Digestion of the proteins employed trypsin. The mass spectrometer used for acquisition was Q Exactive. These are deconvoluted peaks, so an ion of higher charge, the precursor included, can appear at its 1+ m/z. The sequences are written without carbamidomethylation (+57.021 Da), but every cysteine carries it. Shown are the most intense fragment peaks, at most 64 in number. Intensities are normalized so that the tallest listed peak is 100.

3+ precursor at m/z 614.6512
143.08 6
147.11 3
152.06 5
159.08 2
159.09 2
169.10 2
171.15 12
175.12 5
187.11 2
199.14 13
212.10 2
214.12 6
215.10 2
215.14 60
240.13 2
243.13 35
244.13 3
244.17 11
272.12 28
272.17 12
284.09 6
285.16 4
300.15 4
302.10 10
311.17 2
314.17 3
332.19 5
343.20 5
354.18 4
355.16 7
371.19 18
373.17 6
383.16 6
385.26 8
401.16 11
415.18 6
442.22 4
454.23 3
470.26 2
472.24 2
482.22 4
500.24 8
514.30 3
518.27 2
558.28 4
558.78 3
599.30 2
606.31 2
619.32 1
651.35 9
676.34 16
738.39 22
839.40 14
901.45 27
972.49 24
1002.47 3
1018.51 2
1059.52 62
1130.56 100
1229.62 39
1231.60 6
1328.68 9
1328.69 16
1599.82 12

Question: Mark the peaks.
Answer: 175.12 -> y1 +R, 272.17 -> y2 +P, 385.26 -> y3 +L, 651.35 -> y5 +HE, 738.39 -> y6 +S, 901.45 -> y7 +Y, 972.49 -> y8 +A, 1059.52 -> y9 +S, 1130.56 -> y10 +A, 1229.62 -> y11 +V, 1328.69 -> y12 +V, 1599.82 -> y15 +GDV, 243.13 -> b2 +IE, 300.15 -> b3 +G, 415.18 -> b4 +D, 442.22 -> y7-H2O²⁺, 606.31 -> y11-H2O²⁺, 215.14 -> a2, 159.08 -> internal-AS, 171.15 -> internal-VV-CO, 199.14 -> internal-VV, 272.12 -> internal-GDV, 284.09 -> internal-EGD-H2O, 302.10 -> internal-EGD, 314.17 -> internal-DVV, 371.19 -> internal-GDVV, 401.16 -> internal-EGDV

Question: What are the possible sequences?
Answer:
1) IEGDVVVASAYSHELPR - firm, 99%

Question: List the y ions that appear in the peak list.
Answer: y1, y2, y3, y5, y6, y7, y8, y9, y10, y11, y12 and y15.

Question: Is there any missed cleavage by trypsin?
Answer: The peptide contains none.

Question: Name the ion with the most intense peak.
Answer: The ion at m/z 1130.56 is y10, corresponding to the last 10 residues (ASAYSHELPR), charge 1+.